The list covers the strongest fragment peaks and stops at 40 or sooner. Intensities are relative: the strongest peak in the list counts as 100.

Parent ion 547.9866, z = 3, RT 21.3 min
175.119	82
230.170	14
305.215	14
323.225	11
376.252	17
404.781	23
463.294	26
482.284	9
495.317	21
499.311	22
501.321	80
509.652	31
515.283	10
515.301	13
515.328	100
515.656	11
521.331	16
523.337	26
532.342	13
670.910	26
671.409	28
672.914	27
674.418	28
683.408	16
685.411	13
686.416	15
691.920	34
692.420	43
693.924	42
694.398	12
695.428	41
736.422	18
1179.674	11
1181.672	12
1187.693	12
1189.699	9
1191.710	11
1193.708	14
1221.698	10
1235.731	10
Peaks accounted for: y1 175.12, y4 499.31, b1 376.25, b2²⁺ 404.78, y4-NH3 482.28, y7-H3PO4 736.42, b5-H3PO4²⁺ 523.34, p-H3PO4³⁺ 515.33, cleaved tag 305.22
Suggested sequence: [+304.2071]-AK[+304.2071]PAS[+79.9663]PARR - 99%
Modified residues: a TMTpro tag on the N-terminus, a TMTpro tag on K2 and phosphorylation on S5
Explained intensity: 32%
Bonds covered: 4 of 8
Neutral mass: 1640.938 Da

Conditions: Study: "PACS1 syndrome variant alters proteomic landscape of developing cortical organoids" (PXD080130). Sample source (organism): Homo sapiens. Sample details: material: cortical organoids. The proteins had been digested by trypsin. Fragmentation by HCD; spectra measured on Orbitrap Fusion Lumos.